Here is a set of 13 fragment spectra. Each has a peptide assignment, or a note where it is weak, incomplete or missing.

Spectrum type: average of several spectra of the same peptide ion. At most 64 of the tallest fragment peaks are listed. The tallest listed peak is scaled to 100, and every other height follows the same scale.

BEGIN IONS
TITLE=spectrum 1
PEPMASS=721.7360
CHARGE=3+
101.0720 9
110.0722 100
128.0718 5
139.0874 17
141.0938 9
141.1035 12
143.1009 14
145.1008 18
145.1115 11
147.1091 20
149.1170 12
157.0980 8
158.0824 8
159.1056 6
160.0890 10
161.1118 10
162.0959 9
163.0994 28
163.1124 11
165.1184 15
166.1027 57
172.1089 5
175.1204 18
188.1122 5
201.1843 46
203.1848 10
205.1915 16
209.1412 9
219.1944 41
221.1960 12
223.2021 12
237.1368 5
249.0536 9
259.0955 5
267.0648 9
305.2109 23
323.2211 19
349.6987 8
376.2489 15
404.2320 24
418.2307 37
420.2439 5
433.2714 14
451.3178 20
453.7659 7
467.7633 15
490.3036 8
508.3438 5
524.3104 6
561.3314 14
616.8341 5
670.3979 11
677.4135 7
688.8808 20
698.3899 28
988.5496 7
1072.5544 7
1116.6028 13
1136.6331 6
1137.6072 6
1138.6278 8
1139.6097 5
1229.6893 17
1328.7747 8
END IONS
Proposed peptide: [iTRAQ8plex]-QQHHVLQQQLELTTR
Match probability: 99%
Peak annotations:
| m/z | ion |
|---|---|
| 101.07 | immonium Q |
| 110.07 | immonium H |
| 175.12 | y1 |
| 237.14 | y4-NH3 2+ |
| 305.21 | tag ion |
| 349.70 | b3 2+ |
| 418.23 | b4 2+ |
| 433.27 | b1 |
| 467.76 | b5 2+ |
| 490.30 | y4 |
| 524.31 | b6 2+ |
| 561.33 | b2 |
| 670.40 | a3 |
| 698.39 | b3 |
| 988.55 | y8 |
| 1116.60 | y9 |
| 1229.69 | y10 |
| 1328.77 | y11 |

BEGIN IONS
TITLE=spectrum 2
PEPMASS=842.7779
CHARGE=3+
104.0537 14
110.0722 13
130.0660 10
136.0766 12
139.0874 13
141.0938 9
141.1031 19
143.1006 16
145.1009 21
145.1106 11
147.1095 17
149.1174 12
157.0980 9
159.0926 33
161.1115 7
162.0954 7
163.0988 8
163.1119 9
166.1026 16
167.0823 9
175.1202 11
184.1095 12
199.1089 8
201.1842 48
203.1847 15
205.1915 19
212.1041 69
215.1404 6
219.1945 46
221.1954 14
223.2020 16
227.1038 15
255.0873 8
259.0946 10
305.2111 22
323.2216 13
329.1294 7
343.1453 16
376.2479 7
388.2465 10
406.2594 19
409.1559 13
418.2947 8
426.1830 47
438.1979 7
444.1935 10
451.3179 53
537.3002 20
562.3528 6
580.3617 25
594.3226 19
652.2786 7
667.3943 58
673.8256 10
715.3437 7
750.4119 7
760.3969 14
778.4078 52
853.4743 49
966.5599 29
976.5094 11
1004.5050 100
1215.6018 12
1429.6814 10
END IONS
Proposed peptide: [iTRAQ8plex]-TMGPSPEPNMTILWSEK[iTRAQ8plex]
Match probability: 99%
Peak annotations:
| m/z | ion |
|---|---|
| 104.05 | immonium M |
| 159.09 | immonium W |
| 184.11 | internal-PN-CO |
| 199.11 | internal-PE-CO |
| 212.10 | internal-PN |
| 215.14 | internal-TI |
| 227.10 | internal-PE |
| 305.21 | tag ion |
| 343.15 | internal-PNM |
| 406.26 | b1 |
| 438.20 | internal-PEPN |
| 444.19 | internal-PNMT |
| 451.32 | y1 |
| 537.30 | b2 |
| 562.35 | y2-H2O |
| 580.36 | y2 |
| 594.32 | b3 |
| 667.39 | y3 |
| 750.41 | a5 |
| 760.40 | b5-H2O |
| 778.41 | b5 |
| 853.47 | y4 |
| 966.56 | y5 |
| 976.51 | a7 |
| 1004.51 | b7 |
| 1215.60 | b9 |
| 1429.68 | b11-H2O |

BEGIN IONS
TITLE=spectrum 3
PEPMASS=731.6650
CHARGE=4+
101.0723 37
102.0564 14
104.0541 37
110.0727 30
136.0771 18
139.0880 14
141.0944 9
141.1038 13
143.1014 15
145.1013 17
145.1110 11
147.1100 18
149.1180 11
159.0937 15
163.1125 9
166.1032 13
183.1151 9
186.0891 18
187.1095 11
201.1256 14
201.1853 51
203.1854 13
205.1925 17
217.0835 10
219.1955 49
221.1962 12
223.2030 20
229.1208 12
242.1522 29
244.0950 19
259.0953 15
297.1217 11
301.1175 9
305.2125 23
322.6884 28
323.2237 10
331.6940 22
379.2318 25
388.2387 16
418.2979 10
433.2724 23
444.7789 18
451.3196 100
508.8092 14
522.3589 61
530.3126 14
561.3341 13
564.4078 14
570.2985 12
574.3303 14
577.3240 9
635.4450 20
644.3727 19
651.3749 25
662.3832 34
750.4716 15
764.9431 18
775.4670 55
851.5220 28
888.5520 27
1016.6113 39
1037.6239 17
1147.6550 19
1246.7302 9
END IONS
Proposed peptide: [iTRAQ8plex]-QQTILQMVIDQGQVSVTDLAK[iTRAQ8plex]
Match probability: 99%
Peak annotations:
| m/z | ion |
|---|---|
| 101.07 | immonium Q |
| 104.05 | immonium M |
| 301.12 | internal-DQG |
| 305.21 | tag ion |
| 433.27 | b1 |
| 451.32 | y1 |
| 522.36 | y2 |
| 561.33 | b2 |
| 635.45 | y3 |
| 644.37 | b3-H2O |
| 662.38 | b3 |
| 750.47 | y4 |
| 775.47 | b4 |
| 851.52 | y5 |
| 888.55 | b5 |
| 1016.61 | b6 |
| 1037.62 | y7 |
| 1147.66 | b7 |
| 1246.73 | b8 |

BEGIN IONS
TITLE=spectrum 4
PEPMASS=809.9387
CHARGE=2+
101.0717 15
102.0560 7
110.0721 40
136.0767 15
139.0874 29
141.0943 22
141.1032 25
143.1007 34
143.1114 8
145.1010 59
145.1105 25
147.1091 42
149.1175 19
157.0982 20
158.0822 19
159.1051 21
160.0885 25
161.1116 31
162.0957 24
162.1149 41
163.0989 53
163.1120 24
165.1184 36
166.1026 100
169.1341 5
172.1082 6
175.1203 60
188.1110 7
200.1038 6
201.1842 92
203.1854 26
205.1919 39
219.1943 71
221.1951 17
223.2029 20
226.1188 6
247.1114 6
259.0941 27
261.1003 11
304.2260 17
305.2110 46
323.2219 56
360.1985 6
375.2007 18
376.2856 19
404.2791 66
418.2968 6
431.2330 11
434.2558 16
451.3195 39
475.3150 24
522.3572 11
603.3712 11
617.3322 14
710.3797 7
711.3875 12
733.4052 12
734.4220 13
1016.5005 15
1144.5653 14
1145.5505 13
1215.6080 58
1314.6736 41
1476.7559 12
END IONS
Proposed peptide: [iTRAQ8plex]-VAQAQAEIEAER
Match probability: 99%
Peak annotations:
| m/z | ion |
|---|---|
| 101.07 | immonium Q |
| 102.06 | immonium E |
| 175.12 | y1 |
| 305.21 | tag ion |
| 375.20 | y3 |
| 376.29 | a1 |
| 404.28 | b1 |
| 475.32 | b2 |
| 603.37 | b3 |
| 617.33 | y5 |
| 1016.50 | y9 |
| 1144.57 | y10 |
| 1145.55 | y10 isotope |
| 1215.61 | y11 |

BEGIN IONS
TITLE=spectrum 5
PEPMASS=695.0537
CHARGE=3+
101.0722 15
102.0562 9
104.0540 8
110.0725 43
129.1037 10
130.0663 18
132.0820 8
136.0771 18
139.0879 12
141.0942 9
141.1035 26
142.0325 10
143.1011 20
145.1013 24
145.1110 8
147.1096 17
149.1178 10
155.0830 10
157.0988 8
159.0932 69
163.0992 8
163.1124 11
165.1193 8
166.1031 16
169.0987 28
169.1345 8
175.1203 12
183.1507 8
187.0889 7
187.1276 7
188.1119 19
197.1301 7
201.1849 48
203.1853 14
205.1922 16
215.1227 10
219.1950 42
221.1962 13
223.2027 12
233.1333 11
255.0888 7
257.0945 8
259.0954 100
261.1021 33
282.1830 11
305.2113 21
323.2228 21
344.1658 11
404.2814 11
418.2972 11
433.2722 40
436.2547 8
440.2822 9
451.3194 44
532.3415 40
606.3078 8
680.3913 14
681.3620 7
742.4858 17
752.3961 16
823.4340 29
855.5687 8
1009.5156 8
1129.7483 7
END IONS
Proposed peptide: [iTRAQ8plex]-MSASAAWPALLNDK[iTRAQ8plex]
Match probability: 99%
Peak annotations:
| m/z | ion |
|---|---|
| 104.05 | immonium M |
| 159.09 | immonium W |
| 305.21 | tag ion |
| 436.25 | b1 |
| 451.32 | y1 |
| 680.39 | y3 |
| 681.36 | b4 |
| 752.40 | b5 |
| 823.43 | b6 |
| 1009.52 | b7 |

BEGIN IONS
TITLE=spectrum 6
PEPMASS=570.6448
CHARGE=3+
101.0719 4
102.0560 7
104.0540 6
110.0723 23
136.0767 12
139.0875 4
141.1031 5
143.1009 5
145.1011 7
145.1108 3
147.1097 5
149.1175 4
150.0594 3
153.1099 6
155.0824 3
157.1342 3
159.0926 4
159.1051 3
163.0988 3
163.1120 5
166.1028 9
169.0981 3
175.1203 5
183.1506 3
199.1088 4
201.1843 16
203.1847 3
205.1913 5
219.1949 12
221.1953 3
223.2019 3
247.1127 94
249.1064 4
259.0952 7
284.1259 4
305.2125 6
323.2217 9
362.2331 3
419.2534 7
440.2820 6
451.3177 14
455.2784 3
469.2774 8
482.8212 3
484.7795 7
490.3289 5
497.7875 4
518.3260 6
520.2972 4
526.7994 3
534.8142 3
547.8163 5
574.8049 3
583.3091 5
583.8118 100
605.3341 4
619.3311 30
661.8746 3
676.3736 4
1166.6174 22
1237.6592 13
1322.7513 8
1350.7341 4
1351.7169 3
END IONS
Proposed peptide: [iTRAQ8plex]-RFSLEGGDALIPM
Match probability: 99%
Peak annotations:
| m/z | ion |
|---|---|
| 102.06 | immonium E |
| 104.05 | immonium M |
| 150.06 | y1 |
| 247.11 | y2 |
| 305.21 | tag ion |
| 455.28 | y4-H2O |
| 469.28 | b5 2+ |
| 497.79 | b6 2+ |
| 574.80 | b8-H2O 2+ |
| 583.81 | b8 2+ |
| 619.33 | b9 2+ |
| 1166.62 | b8 |
| 1237.66 | b9 |
| 1322.75 | a10 |
| 1350.73 | b10 |
| 1351.72 | b10 isotope |

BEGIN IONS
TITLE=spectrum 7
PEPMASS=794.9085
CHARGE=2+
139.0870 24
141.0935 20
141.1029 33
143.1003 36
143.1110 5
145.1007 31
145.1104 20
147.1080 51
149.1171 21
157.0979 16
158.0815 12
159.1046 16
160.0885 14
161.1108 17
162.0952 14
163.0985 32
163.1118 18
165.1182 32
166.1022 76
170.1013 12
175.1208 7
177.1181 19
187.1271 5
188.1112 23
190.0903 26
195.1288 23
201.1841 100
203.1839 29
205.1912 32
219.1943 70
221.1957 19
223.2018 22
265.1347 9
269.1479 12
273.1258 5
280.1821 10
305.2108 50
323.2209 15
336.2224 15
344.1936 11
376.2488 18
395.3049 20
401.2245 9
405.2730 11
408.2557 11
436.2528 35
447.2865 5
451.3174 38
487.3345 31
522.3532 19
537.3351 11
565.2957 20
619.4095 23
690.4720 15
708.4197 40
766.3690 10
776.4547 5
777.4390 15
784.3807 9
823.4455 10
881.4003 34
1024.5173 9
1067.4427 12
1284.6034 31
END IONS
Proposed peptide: [iTRAQ8plex]-MESNN[Deamidated]GEAK[iTRAQ8plex]
Match probability: 99%
Peak annotations:
| m/z | ion |
|---|---|
| 305.21 | tag ion |
| 408.26 | a1 |
| 436.25 | b1 |
| 451.32 | y1 |
| 522.35 | y2 |
| 565.30 | b2 |
| 708.42 | y4 |
| 766.37 | b4 |
| 823.45 | y5 |
| 881.40 | b5 |
| 1024.52 | y7 |

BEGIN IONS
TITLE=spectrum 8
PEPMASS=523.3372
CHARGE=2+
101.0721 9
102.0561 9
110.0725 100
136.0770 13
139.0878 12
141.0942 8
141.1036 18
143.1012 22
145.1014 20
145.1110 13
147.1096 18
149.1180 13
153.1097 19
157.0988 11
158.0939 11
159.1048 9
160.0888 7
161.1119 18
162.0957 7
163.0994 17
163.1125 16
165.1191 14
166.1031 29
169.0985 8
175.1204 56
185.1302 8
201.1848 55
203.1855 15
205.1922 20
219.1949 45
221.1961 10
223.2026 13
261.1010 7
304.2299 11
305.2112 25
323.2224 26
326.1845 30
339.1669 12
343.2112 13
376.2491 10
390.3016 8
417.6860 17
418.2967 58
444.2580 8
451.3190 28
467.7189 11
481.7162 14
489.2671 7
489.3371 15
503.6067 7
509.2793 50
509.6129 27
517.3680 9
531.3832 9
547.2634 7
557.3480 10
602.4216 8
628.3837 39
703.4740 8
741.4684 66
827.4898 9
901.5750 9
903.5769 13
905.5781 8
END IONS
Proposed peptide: [iTRAQ8plex]-LALTPAR
Match probability: 99%
Peak annotations:
| m/z | ion |
|---|---|
| 158.09 | y1-NH3 |
| 175.12 | y1 |
| 305.21 | tag ion |
| 326.18 | y3-NH3 |
| 343.21 | y3 |
| 390.30 | a1 |
| 418.30 | b1 |
| 444.26 | y4 |
| 489.34 | b2 |
| 557.35 | y5 |
| 602.42 | b3 |
| 628.38 | y6 |
| 703.47 | b4 |

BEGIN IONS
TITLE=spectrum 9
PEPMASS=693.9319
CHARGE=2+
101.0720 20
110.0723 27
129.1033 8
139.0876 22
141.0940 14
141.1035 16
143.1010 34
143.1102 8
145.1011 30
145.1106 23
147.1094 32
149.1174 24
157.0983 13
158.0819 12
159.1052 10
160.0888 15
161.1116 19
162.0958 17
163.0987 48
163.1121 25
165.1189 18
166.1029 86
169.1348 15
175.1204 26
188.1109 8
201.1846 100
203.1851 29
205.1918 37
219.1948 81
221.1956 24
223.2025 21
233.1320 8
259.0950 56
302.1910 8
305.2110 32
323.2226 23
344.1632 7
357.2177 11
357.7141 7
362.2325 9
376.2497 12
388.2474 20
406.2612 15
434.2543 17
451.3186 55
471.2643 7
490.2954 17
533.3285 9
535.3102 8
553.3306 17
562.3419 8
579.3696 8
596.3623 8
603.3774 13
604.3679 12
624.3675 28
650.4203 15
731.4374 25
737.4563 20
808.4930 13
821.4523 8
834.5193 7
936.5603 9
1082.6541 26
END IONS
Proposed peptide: [iTRAQ8plex]-TFALAQK[iTRAQ8plex]
Match probability: 90%
Peak annotations:
| m/z | ion |
|---|---|
| 101.07 | immonium Q |
| 305.21 | tag ion |
| 406.26 | b1 |
| 451.32 | y1 |
| 535.31 | b2-H2O |
| 553.33 | b2 |
| 562.34 | y2-NH3 |
| 579.37 | y2 |
| 596.36 | a3 |
| 624.37 | b3 |
| 650.42 | y3 |
| 737.46 | b4 |
| 808.49 | b5 |
| 834.52 | y5 |
| 936.56 | b6 |

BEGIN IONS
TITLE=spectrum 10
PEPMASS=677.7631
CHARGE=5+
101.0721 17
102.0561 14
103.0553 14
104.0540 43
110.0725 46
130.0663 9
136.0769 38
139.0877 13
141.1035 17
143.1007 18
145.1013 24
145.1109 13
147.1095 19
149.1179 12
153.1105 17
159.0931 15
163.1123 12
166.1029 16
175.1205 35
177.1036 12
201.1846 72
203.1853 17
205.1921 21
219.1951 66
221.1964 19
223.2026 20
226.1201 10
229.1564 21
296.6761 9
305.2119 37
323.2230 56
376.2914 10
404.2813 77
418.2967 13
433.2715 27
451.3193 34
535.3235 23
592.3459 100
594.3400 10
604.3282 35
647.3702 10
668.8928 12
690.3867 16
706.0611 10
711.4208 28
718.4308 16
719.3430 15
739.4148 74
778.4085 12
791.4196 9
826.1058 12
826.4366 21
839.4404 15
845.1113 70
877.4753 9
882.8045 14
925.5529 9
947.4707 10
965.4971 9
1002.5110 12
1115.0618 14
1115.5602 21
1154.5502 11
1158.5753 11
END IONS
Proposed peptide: [iTRAQ8plex]-VMGFIGGTSDRPAPISDK[iTRAQ8plex]EVDAIMNR
Match probability: 99%
Peak annotations:
| m/z | ion |
|---|---|
| 102.06 | immonium E |
| 104.05 | immonium M |
| 175.12 | y1 |
| 305.21 | tag ion |
| 376.29 | a1 |
| 404.28 | b1 |
| 535.32 | b2 |
| 592.35 | b3 |
| 604.33 | y5 |
| 690.39 | y9 2+ |
| 706.06 | y16 3+ |
| 711.42 | a4 |
| 739.41 | b4 |
| 791.42 | y11 2+ |
| 826.11 | y20 3+ |
| 826.44 | y20 3+ isotope |
| 839.44 | y12-NH3 2+ |
| 845.11 | y21 3+ |
| 882.80 | y22 3+ |
| 947.47 | y8 |

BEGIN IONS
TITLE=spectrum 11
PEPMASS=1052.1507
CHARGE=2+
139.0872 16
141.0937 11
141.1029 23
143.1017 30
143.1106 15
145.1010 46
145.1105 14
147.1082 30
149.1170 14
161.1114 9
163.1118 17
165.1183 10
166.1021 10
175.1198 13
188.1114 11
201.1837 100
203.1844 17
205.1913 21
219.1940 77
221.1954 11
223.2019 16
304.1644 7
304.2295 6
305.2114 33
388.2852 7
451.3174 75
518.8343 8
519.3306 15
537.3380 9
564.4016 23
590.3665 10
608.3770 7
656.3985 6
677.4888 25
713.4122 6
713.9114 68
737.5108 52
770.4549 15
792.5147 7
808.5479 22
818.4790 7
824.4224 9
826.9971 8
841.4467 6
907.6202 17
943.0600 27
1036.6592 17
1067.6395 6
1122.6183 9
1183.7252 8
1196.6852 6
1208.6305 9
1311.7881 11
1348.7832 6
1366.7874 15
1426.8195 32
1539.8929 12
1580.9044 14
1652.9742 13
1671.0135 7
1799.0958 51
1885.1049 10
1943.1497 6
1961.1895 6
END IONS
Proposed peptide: [iTRAQ8plex]-K[iTRAQ8plex]AVEFQDILK[iTRAQ8plex]
Match probability: 99%
Peak annotations:
| m/z | ion |
|---|---|
| 305.21 | tag ion |
| 451.32 | y1 |
| 564.40 | y2 |
| 656.40 | b6 2+ |
| 677.49 | y3 |
| 713.91 | b7 2+ |
| 737.51 | b1 |
| 770.45 | b8 2+ |
| 792.51 | y4 |
| 808.55 | b2 |
| 818.48 | b9-NH3 2+ |
| 827.00 | b9 2+ |
| 907.62 | b3 |
| 1036.66 | b4 |
| 1067.64 | y6 |
| 1183.73 | b5 |
| 1196.69 | y7 |
| 1311.79 | b6 |
| 1348.78 | y9-H2O |
| 1366.79 | y9 |
| 1426.82 | b7 |
| 1539.89 | b8 |
| 1652.97 | b9 |

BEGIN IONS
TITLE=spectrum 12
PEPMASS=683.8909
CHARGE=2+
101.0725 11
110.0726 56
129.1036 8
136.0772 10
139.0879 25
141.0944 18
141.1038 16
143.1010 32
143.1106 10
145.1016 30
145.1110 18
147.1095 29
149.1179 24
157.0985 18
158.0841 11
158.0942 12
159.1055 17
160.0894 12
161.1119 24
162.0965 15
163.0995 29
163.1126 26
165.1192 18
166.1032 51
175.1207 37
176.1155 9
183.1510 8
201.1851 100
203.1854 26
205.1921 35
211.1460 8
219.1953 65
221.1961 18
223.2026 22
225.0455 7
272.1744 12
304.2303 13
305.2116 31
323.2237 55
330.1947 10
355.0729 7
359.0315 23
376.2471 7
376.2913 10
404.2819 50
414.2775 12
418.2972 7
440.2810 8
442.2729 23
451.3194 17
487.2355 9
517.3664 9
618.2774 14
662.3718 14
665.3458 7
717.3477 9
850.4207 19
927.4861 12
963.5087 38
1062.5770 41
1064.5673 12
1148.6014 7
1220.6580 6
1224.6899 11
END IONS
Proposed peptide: [iTRAQ8plex]-VIANANFTGR
Match probability: 90%
Peak annotations:
| m/z | ion |
|---|---|
| 158.09 | y1-NH3 |
| 175.12 | y1 |
| 305.21 | tag ion |
| 376.29 | a1 |
| 404.28 | b1 |
| 517.37 | b2 |
| 665.35 | y6 |
| 850.42 | y8 |
| 963.51 | y9 |

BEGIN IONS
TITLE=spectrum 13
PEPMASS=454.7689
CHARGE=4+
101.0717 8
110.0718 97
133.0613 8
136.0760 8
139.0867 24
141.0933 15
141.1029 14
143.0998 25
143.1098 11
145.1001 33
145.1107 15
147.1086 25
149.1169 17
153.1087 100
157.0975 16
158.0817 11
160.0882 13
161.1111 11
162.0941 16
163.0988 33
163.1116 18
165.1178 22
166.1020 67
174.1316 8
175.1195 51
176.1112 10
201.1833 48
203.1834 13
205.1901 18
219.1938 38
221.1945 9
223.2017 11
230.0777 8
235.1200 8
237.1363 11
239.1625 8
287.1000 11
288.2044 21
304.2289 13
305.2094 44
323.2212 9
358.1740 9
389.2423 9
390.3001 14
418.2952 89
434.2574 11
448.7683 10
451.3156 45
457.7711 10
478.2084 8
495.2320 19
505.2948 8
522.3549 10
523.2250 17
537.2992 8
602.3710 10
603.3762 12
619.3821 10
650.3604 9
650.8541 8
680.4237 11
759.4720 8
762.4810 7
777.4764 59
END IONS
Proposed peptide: [iTRAQ8plex]-IVGN[Deamidated]NVHPGTAK[iTRAQ8plex]
Match probability: 50%
Alternatives: [iTRAQ8plex]-IVGNN[Deamidated]VHPGTAK[iTRAQ8plex] (confidence 50%)
Peak annotations for the leading candidate:
| m/z | ion |
|---|---|
| 110.07 | immonium H |
| 287.10 | internal-GN[Deamidated]N |
| 305.21 | tag ion |
| 389.24 | y5 2+ |
| 390.30 | a1 |
| 418.30 | b1 |
| 448.77 | y6-H2O 2+ |
| 451.32 | y1 |
| 457.77 | y6 2+ |
| 522.35 | y2 |
| 680.42 | y4 |
| 759.47 | y5-H2O |
| 777.48 | y5 |

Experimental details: The analysed material came from Escherichia coli. Spectra were acquired by HCD fragmentation.